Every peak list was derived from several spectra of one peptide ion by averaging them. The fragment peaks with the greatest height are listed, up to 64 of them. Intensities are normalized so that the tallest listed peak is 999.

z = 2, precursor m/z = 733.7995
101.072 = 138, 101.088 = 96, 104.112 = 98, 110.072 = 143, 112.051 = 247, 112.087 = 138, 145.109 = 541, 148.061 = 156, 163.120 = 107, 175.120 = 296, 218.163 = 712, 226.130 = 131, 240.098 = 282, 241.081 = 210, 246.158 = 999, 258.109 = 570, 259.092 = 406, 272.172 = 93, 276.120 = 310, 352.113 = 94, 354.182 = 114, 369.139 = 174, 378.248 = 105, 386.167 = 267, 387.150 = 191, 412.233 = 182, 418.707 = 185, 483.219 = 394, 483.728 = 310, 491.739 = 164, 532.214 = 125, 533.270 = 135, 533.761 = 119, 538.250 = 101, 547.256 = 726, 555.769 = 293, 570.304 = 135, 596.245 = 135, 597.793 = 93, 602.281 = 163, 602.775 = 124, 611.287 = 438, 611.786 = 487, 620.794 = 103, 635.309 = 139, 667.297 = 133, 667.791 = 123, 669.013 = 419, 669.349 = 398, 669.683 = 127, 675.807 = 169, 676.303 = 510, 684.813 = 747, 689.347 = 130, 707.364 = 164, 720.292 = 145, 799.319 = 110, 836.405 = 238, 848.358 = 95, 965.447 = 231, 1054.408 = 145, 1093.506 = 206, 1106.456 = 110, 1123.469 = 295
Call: [+144.1021]-TPS[+79.9663]ASHEEQQE
Conf.: medium
Runners-up: [+144.1021]-TPSAS[+79.9663]HEEQQE [very low]
The peaks do not settle the modification site.
Species: Mus musculus
Fragment assignments (first sequence): Q immonium at 101.07, H immonium at 110.07, cleaved tag at 145.11, y1 at 148.06, a1 at 218.16, b1 at 246.16, y2-H2O at 258.11, y2-NH3 at 259.09, y2 at 276.12, b6-H3PO4++ at 354.18, y3-H2O at 386.17, y3-NH3 at 387.15, b3-H3PO4 at 412.23, b7-H3PO4++ at 418.71, b8++ at 532.21, b9-H3PO4++ at 547.26, b5-H3PO4 at 570.30, b9++ at 596.25, b10-H3PO4++ at 611.29, b10-H3PO4++ isotope at 611.79, precursor-H3PO4++ at 684.81, b6-H3PO4 at 707.36, y6 at 799.32, b7-H3PO4 at 836.41, b8-H3PO4 at 965.45, b9-H3PO4 at 1093.51, y10-H3PO4 at 1123.47

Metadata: The sample originates from Mus musculus. Fragmentation was done with HCD.